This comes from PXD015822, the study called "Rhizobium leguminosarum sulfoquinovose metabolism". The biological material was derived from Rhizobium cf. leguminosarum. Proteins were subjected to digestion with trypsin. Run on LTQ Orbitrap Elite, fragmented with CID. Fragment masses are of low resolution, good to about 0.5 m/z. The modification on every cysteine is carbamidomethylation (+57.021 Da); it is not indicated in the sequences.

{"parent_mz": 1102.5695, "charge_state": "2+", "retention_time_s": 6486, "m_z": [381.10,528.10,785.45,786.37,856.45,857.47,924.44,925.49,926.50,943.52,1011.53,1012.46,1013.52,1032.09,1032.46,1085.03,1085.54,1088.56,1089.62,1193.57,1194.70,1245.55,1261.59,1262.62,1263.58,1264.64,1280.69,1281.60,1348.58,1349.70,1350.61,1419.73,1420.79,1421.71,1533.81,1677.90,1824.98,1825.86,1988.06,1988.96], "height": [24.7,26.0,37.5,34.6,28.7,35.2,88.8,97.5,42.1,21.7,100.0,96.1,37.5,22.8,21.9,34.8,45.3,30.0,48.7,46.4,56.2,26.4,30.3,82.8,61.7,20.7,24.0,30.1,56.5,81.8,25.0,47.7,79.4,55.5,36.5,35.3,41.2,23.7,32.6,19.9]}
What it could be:
* AAPLTAFIASYSSPEGLFYAK, 90%
PTMs: none
Chemical formula: C105H154N22O30
Matched intensity: 47%
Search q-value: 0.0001
Measured neutral mass: 2203.124 Da
Matched peaks:
m/z 381.10: y3
m/z 528.10: y4
m/z 785.45: b8
m/z 856.45: b9
m/z 924.44: y8
m/z 925.49: b10-H2O
m/z 926.50: b10-H2O M+1
m/z 943.52: b10
m/z 1011.53: y9
m/z 1088.56: b11-H2O
m/z 1193.57: b12
m/z 1261.59: y11
m/z 1262.62: b13-H2O
m/z 1263.58: b13-H2O M+1
m/z 1280.69: b13
m/z 1348.58: y12
m/z 1419.73: y13